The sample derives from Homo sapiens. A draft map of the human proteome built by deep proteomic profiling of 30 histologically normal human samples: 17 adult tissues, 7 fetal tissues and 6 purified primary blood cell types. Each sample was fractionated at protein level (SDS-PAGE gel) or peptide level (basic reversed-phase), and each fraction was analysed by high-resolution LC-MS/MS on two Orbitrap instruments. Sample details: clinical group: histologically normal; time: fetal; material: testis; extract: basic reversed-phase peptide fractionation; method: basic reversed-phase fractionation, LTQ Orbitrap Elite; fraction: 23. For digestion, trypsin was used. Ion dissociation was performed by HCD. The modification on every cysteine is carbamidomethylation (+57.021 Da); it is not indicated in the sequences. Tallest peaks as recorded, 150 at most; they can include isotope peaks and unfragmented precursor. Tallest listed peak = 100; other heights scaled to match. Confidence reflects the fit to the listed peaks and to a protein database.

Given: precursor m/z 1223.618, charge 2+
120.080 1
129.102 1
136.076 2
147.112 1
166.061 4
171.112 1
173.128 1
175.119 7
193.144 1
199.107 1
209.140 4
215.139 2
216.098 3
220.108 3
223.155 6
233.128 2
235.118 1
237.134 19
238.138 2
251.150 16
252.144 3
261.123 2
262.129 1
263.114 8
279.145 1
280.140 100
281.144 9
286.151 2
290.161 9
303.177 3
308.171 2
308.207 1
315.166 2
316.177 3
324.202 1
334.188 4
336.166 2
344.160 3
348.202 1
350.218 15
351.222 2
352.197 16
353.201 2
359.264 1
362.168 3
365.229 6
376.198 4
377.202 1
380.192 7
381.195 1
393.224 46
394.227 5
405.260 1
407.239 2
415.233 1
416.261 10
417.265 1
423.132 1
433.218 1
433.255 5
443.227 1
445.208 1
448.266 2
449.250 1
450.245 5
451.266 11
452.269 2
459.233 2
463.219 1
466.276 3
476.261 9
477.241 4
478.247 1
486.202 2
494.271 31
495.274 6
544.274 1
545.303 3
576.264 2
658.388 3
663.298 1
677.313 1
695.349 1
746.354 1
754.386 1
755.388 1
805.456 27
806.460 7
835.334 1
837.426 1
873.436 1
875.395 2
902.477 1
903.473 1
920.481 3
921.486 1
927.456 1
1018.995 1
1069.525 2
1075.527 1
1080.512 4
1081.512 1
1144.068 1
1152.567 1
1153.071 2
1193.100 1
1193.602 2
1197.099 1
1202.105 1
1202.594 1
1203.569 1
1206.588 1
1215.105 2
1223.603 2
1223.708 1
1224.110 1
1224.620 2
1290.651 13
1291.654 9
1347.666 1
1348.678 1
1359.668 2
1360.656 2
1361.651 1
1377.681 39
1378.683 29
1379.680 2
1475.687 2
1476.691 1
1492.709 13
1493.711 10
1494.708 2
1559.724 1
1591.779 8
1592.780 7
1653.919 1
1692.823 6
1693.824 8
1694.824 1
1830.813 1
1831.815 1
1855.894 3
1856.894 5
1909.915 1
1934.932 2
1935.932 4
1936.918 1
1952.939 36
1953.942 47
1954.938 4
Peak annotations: immonium F 120.080; immonium Y 136.076; int(TP-CO) 171.112; y1 175.119; int(TP) 199.107; int(LT) 215.139; int(HL-CO) 223.155; int(PY-CO) 233.128; int(HL) 251.150; a2 252.144; int(PY) 261.123; b2 280.140; b2 13C 281.144; y2-NH3 286.151; y2 303.177; int(HLT-H2O) 334.188; int(TPY-H2O) 344.160; int(HLT) 352.197; int(HLT) 13C 353.201; int(TPY) 362.168; a3 365.229; b3 393.224; b3 13C 394.227; y3 416.261; y3 13C 417.265; int(CDF) 423.132; int(HLTP) 449.250; int(TPYT) 463.219; a4 466.276; b4-H2O 476.261; int(PICD) 486.202; b4 494.271; b4 13C 495.274; y4 545.303; int(PYTVD) 576.264; y5 658.388; int(PYTVDS) 663.298; int(PICDFL) 746.354; b6 754.386; y6 805.456; y6 13C 806.460; b7-H2O 837.426; y7-H2O 902.477; y7-H2O 13C 903.473; y7 920.481; y7 13C 921.486; b9 1069.525; y18-NH3(2+) 1075.527; y8 1080.512; y8 13C 1081.512; y19(2+) 1152.567; y19(2+) 13C 1153.071; y9 1193.602; prec(2+) 1223.603; prec(2+) 13C 1224.110; prec(2+) 13C2 1224.620; y10 1290.651; y10 13C 1291.654; b12-H2O 1348.678; y11-H2O 1359.668; y11 1377.681; y11 13C 1378.683; y11 13C2 1379.680; y12-NH3 1475.687; y12-NH3 13C 1476.691; y12 1492.709; y12 13C 1493.711; y12 13C2 1494.708; y13 1591.779; y13 13C 1592.780; y14 1692.823; y14 13C 1693.824; y14 13C2 1694.824; y15 1855.894; y15 13C 1856.894; y16-H2O 1934.932; y16-H2O 13C 1935.932; y16 1952.939; y16 13C 1953.942; y16 13C2 1954.938
Interpretation: [Carbamyl]-VHLTPYTVDSPICDFLELQR
How sure: 99%
Alternative assignments: -
Molecular formula: C109H168N28O34S | Calculated mass: 2445.1998 Da | Bond coverage: 19 of 19 | Protein: Cell cycle and apoptosis regulator protein 2 (CCAR2, Q8N163) | Protein's organism: Homo sapiens | Precursor neutral mass: 2445.221 Da